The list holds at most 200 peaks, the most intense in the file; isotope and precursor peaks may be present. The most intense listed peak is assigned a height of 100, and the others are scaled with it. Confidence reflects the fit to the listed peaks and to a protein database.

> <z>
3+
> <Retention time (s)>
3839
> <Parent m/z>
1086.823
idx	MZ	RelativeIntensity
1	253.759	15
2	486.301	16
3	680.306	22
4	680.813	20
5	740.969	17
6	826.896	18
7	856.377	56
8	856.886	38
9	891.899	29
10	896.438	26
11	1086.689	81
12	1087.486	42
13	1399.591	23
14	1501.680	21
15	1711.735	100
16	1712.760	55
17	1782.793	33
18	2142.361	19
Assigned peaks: 680.306 -> b12-18^2+; 680.813 -> b12-18^2+ M+1; 856.377 -> y17^2+; 856.886 -> y17^2+ M+1; 891.899 -> y18^2+; 896.438 -> y9; 1399.591 -> y14; 1711.735 -> y17; 1782.793 -> y18
Call: NTEKEETTQTQSVAPNTGEEGMSSASTQSTK - 0.60

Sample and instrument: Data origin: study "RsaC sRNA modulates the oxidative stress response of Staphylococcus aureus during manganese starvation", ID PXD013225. Sample species: Staphylococcus aureus. Recorded for this sample: material: cytoplasmic proteins; method: label-free nanoLC-MS/MS. For digestion, trypsin was used.